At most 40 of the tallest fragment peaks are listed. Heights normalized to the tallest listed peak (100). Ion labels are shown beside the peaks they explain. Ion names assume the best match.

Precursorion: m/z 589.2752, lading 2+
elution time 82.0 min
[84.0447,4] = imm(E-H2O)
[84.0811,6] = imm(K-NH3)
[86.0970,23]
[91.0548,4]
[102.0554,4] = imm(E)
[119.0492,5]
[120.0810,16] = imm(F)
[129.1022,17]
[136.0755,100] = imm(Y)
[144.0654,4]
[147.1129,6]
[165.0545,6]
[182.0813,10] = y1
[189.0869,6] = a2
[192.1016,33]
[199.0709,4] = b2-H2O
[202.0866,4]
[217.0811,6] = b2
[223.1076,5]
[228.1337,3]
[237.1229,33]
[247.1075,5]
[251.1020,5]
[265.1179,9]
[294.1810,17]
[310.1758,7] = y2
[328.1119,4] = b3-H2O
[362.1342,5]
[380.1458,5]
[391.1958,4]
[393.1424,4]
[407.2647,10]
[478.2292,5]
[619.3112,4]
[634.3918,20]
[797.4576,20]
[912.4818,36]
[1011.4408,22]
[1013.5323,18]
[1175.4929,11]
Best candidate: DTEEFFVKY
Estimated probability: 0.90
PTMs: none
Monoisotopic mass: 1176.5339 Da
Share of listed intensity explained: 33%
Source protein: Chromodomain-helicase-DNA-binding protein 9 (CHD9, Q3L8U1)
Taxon: Homo sapiens
Neutral mass: 1176.536 Da

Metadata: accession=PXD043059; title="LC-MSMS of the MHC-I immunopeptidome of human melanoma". Sampled organism(s): Homo sapiens. Experimental condition: extract: MHC class I immunoprecipitated peptides. The workflow contained no protease digestion step. The mass spectrometer was orbitrap.